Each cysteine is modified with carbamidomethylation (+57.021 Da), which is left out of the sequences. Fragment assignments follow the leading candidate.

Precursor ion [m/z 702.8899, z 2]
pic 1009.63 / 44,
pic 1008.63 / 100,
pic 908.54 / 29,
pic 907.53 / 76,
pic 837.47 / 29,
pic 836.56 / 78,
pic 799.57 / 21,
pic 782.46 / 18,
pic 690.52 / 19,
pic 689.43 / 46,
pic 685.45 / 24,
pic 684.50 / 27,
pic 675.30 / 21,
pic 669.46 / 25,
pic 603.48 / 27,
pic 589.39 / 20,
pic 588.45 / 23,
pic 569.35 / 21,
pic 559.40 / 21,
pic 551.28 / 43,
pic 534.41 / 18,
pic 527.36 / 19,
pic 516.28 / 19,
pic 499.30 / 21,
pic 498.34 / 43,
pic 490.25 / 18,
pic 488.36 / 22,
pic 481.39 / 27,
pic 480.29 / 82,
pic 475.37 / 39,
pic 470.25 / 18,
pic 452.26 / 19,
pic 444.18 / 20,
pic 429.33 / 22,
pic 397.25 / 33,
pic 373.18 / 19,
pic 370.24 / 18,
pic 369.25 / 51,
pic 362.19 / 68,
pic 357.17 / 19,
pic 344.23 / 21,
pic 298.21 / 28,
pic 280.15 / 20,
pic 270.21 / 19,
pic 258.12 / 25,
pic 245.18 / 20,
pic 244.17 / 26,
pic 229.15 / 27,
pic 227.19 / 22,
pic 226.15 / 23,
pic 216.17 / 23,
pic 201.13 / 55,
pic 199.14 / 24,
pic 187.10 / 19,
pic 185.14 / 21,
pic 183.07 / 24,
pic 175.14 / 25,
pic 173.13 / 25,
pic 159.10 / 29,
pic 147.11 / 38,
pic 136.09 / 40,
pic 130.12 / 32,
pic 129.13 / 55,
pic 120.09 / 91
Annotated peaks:
- imm F, 120.09
- y1-H2O, 129.13
- y1, 147.11
- b2, 199.14
- a3, 270.21
- b3-H2O, 280.15
- b3, 298.21
- y3-H2O, 344.23
- y3, 362.19
- a4, 369.25
- b4, 397.25
- a5, 470.25
- y4, 475.37
- b5-H2O, 480.29
- b5-H2O isotope, 481.39
- b5, 498.34
- b6, 569.35
- y5, 588.45
- y6, 689.43
- y6 isotope, 690.52
- y7, 836.56
- y7 isotope, 837.47
- y8, 907.53
- y8 isotope, 908.54
- y9, 1008.63
- y9 isotope, 1009.63
Call: (-17.03)-QSVVTAFTLISQK, probability 99%
Mods: cyclisation to pyroglutamate on the N-terminus
Calculated monoisotopic mass: 1403.7660 Da
Matched intensity: 55%
Bonds covered: 10 of 12
From protein: K Homology domain-containing protein (A0A913Y9Q2)
Residues: 80-92
Neutral mass: 1403.765 Da
Residues whose order the peaks leave open: Q1-S2, S11-Q12

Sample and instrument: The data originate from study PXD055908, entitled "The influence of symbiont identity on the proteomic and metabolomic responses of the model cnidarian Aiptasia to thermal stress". The sample was obtained from Exaiptasia diaphana. The sample: material: host tissue fraction (symbionts removed). Peptides were generated by digestion with trypsin. Spectra were recorded on Orbitrap Fusion Lumos using HCD fragmentation. Fragment masses are of low resolution, good to about 0.5 m/z.